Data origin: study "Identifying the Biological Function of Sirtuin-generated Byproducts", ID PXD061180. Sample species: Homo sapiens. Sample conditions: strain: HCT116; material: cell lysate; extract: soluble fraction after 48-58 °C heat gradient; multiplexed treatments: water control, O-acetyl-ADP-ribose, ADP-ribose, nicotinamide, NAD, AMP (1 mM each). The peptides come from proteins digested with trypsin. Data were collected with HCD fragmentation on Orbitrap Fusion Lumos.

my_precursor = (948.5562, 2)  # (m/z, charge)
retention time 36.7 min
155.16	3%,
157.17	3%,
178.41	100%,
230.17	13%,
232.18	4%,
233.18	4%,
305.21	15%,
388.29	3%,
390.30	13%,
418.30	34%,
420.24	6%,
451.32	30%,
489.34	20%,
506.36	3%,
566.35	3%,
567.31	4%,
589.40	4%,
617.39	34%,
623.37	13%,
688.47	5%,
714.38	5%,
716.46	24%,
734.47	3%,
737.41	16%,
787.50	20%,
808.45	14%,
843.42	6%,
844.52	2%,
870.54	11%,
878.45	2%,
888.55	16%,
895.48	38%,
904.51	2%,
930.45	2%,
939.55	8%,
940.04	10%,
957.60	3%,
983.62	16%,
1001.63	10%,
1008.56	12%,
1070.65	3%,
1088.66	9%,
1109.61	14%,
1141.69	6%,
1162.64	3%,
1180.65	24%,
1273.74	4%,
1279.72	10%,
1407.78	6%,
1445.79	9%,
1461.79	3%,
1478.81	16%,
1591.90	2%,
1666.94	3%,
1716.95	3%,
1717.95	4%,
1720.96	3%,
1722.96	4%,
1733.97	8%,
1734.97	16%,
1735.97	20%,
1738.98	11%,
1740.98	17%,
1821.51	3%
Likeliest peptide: (+304.21)-IAQVATISANGDK(+304.21)
Confidence in the match: 99%
Modifications: a TMTpro tag on the N-terminus and a TMTpro tag on K13; Calculated monoisotopic mass: 1895.0973 Da; Precursor mass error: +0.3 ppm; Backbone bonds with an ion: 12 of 12; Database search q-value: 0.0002; From protein: 60 kDa heat shock protein, mitochondrial (HSPD1, P10809); Protein positions: 168-180; Measured neutral mass: 1895.098 Da; Cleavage: one end was not made by the enzyme; Residues the ladder does not order: none
Annotation:
305.21	cleaved tag
390.30	a(1)
418.30	b(1)
451.32	y(1)
489.34	b(2)
566.35	y(2)
589.40	a(3)
617.39	b(3)
623.37	y(3)
688.47	a(4)
716.46	b(4)
737.41	y(4)
787.50	b(5)
808.45	y(5)
870.54	b(6)-H2O
878.45	y(6)-NH3
888.55	b(6)
895.48	y(6)
939.55	parent-H2O 2+
940.04	parent-NH3 2+
983.62	b(7)-H2O
1001.63	b(7)
1008.56	y(7)
1070.65	b(8)-H2O
1088.66	b(8)
1109.61	y(8)
1141.69	b(9)-H2O
1162.64	y(9)-H2O
1180.65	y(9)
1273.74	b(10)
1279.72	y(10)
1407.78	y(11)
1445.79	b(12)
1461.79	y(12)-NH3
1478.81	y(12)